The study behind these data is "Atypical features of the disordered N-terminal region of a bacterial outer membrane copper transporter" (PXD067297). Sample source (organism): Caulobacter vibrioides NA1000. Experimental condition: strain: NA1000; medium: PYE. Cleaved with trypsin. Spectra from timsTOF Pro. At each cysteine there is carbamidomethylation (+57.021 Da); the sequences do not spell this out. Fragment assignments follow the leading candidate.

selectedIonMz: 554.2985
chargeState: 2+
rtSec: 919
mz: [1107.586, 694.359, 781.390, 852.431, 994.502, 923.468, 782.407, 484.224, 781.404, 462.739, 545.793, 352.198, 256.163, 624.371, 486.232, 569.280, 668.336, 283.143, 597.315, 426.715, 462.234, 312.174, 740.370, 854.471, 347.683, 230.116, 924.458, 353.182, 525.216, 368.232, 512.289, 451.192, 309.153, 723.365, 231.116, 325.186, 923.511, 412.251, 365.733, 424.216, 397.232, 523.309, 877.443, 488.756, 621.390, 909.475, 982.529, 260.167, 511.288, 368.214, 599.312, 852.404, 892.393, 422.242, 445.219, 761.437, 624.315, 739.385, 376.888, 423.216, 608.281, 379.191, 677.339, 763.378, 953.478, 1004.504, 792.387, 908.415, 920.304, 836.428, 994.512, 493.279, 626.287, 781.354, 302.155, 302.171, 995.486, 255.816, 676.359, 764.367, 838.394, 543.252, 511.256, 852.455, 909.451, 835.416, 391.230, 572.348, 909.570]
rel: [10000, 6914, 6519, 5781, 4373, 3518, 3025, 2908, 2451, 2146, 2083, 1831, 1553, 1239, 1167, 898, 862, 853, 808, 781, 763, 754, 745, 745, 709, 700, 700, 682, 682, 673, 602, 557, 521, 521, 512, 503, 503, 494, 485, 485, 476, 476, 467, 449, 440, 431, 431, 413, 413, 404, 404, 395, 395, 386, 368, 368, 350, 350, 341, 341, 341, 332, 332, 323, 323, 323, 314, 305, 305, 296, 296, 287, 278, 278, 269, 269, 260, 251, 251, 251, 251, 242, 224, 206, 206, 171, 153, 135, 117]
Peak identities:
- 484.224: y4
- 597.315: y5 +I
- 694.359: y6 +P
- 347.683: y6^2
- 781.390: y7 +S
- 852.431: y8 +A
- 426.715: y8^2
- 923.468: y9 +A
- 462.234: y9^2
- 994.502: y10 +A
- 256.163: b3 +IAA
- 511.288: b6 +ASP
- 624.371: b7 +I
- 761.437: b8 +H
- 676.359: y6-H2O
- 677.339: y6-NH3
- 763.378: y7-H2O
- 764.367: y7-NH3
- 835.416: y8-NH3
- 488.756: y10-H2O^2
- 493.279: b6-H2O
- 545.793: precursor-NH3^2
- 1107.586: precursor
Putative IDs: {"IAAASPIHDGR": "99%"}
Chemical formula: C47H78N16O15; Theoretical neutral mass: 1106.5833 Da; Error: -0.7 ppm; Share of listed intensity explained: 58%; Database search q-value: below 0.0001; Measured neutral mass: 1106.582 Da; Order not shown by the fragments: D9-R11